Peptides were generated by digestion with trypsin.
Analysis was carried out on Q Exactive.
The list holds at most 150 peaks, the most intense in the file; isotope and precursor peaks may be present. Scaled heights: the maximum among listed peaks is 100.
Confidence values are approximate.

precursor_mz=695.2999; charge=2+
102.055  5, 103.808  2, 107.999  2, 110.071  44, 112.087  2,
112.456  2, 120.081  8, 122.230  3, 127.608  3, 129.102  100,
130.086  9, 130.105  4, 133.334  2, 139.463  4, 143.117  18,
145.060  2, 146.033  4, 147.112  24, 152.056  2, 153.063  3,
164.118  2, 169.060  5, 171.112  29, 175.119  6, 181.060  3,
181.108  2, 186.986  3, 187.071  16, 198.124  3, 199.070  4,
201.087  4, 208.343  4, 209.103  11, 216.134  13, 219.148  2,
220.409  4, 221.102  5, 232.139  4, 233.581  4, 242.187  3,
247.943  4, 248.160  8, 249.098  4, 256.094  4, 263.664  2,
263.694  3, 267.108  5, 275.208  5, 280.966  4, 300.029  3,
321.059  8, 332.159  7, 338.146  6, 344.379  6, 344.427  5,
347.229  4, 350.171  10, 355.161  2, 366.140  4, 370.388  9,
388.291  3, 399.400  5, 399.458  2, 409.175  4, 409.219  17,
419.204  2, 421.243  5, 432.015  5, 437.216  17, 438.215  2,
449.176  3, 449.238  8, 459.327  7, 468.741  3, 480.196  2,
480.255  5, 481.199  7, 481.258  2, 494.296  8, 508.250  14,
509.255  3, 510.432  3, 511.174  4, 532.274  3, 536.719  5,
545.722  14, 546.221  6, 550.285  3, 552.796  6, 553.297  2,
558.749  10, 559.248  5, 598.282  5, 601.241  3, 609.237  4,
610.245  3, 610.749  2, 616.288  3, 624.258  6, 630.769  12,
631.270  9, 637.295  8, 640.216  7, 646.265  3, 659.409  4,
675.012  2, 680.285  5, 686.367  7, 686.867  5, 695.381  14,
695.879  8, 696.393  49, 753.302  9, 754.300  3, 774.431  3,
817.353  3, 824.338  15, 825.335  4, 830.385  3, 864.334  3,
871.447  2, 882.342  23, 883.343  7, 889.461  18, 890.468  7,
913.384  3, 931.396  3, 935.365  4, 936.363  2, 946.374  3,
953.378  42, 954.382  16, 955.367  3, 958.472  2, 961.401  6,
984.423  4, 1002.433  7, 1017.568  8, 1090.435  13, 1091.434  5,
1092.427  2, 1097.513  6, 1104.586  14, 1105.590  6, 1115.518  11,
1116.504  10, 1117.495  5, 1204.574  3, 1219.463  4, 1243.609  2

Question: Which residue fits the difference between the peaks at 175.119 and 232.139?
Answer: The distance between the peaks is 57.020, which fits the residue mass of glycine (G), 57.021.

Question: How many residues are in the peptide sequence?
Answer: 10 residues in total.

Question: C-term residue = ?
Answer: Arginine (R)

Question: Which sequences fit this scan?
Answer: VAEHAEIC[+305.0682]GR
Confidence: fairly high
Other candidates: n/a

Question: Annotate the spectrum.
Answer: E immonium (102.055), H immonium (110.071), R-17 immonium (112.087), a2 (143.117), b2 (171.112), y1 (175.119), y2 (232.139), internal-AEH (338.146), a4 (409.219), b4-18 (419.204), b4 (437.216), b4 isotope (438.215), a5 (480.255), a5 isotope (481.258), b5 (508.250), b5 isotope (509.255), y7-18^2 (536.719), y7^2 (545.722), y7^2 isotope (546.221), y8-18^2 (601.241), b6 (637.295), y3 (640.216), y4 (753.302), y4 isotope (754.300), y5-18 (864.334), y5 (882.342), y5 isotope (883.343), y6-18 (935.365), y6-18 isotope (936.363), y6 (953.378), y6 isotope (954.382), y7 (1090.435), y7 isotope (1091.434), y8 (1219.463)

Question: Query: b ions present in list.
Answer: b2, b4, b5 and b6.